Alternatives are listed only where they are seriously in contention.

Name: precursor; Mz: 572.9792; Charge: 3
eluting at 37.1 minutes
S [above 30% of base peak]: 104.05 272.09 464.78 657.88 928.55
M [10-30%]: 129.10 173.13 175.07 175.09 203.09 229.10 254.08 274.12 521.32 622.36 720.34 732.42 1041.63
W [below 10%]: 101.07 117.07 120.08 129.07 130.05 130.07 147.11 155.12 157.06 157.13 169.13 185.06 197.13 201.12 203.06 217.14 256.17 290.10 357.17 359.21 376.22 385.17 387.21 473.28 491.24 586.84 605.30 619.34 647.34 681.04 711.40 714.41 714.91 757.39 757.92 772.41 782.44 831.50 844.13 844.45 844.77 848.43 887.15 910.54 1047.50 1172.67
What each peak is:
y1 +K	147.11
y4 +ASA	376.22
y5 +D	491.24
y6 +K	619.34
y7 +L	732.42
y8 +V	831.50
y9 +P	928.55
y9 2+	464.78
y10 +L	1041.63
y10 2+	521.32
y11 +M	1172.67
y11 2+	586.84
y12 2+ +A	622.36
y13 2+ +A	657.88
y14 2+ +I	714.41
y15 2+ +S	757.92
b2 +DS	203.06
b3 +S	290.10
y1-H2O	129.10
y2-NH3	201.12
y9-H2O	910.54
b2-H2O	185.06
b3-H2O	272.09
b4-H2O	385.17
a2	175.07
internal PV-CO	169.13
internal AM-CO	175.09
internal PV	197.13
internal AM	203.09
internal IAA	256.17
internal AAM	274.12
internal IAAM	387.21
immonium M	104.05
y14 2+ isotope	714.91
Best candidate: DSSIAAMLPVLKDASAK (confidence 0.99)
Modified residues: none
Elemental formula: C74H129N19O25S
Theoretical neutral mass: 1715.9128 Da
Intensity explained: 73%
Bonds covered: 13 of 16
From protein: Carboxyl-terminal protease (Amuc_1631, B2UM07)
Location: 595-611
Measured neutral mass: 1715.916 Da
Order not shown by the fragments: D1-S2, A14-A16

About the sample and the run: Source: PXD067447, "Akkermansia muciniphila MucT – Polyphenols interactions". Sampled organism(s): Akkermansia muciniphila ATCC BAA-835. Sample conditions: strain: MucT (ATCC BAA-835); material: cells; medium: basal medium; treatment: vehicle control; time: 12 h. Digest: trypsin. Precursors were fragmented using HCD; instrument: Orbitrap Exploris 480.